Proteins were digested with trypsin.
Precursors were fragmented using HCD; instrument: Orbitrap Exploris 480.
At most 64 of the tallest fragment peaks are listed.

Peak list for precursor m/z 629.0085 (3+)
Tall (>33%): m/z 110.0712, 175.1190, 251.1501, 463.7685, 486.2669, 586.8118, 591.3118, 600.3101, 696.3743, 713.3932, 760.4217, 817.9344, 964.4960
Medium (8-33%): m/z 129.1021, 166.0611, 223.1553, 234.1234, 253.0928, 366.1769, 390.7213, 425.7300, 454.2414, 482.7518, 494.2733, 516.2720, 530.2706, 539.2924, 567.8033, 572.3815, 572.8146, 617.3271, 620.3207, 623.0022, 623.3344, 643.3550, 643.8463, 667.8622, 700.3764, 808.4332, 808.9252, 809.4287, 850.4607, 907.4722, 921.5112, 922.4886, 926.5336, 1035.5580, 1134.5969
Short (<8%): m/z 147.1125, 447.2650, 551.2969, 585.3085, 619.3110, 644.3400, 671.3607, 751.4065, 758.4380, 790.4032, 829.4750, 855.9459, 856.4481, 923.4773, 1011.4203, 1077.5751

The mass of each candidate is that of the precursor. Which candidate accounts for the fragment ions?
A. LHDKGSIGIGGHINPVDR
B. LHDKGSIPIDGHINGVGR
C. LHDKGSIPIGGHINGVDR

Option A. The number of matched b and y ions is 30 for A, 14 for B and 13 for C.

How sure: 99%
Assignments:
175.1190  y1+
486.2669  y4+
600.3101  y5+
713.3932  y6+
850.4607  y7+
425.7300  y7++
907.4722  y8+
454.2414  y8++
964.4960  y9+
482.7518  y9++
1077.5751  y10+
539.2924  y10++
1134.5969  y11+
567.8033  y11++
667.8622  y13++
696.3743  y14++
760.4217  y15++
817.9344  y16++
591.3118  y17+++
251.1501  b2+
366.1769  b3+
494.2733  b4+
551.2969  b5+
751.4065  b7+
808.4332  b8+
921.5112  b9+
1035.5580  b11+
586.8118  b12++
643.3550  b13++
700.3764  b14++
855.9459  b17++
808.9252  y16-H2O++
809.4287  y16-NH3++
620.3207  b6-H2O+
223.1553  a2+
623.0022  parent-H2O+++
623.3344  parent-NH3+++
253.0928  int HD
110.0712  imm(H)
856.4481  b17++ M+1